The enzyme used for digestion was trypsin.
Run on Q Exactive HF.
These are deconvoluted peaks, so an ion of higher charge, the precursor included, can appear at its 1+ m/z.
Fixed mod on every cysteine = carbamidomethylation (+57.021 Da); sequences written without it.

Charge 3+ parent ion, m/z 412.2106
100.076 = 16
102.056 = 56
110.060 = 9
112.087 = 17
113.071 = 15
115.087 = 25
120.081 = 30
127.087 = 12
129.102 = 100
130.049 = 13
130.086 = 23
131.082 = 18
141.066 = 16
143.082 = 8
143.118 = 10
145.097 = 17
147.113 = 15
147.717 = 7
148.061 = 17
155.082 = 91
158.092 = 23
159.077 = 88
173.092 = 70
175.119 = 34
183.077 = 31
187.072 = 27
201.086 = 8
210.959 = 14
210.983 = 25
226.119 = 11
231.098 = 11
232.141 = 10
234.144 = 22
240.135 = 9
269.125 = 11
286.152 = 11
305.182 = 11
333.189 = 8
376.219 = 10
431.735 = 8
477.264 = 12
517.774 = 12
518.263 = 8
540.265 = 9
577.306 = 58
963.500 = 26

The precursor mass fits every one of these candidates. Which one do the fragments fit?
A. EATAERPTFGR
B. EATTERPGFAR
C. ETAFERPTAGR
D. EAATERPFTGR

D. b and y ions matched: 6 for A, 3 for B, 3 for C and 8 for D.

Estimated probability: 99%
Fragment assignments: a1 (102.056), imm(R-NH3) (112.087), imm(F) (120.081), y1-NH3 (158.092), a2 (173.092), y1 (175.119), b2-H2O (183.077), b2 (201.086), y2 (232.141), y3 (333.189), y7++ (431.735), y9++ (517.774), y5 (577.306), y8 (963.500)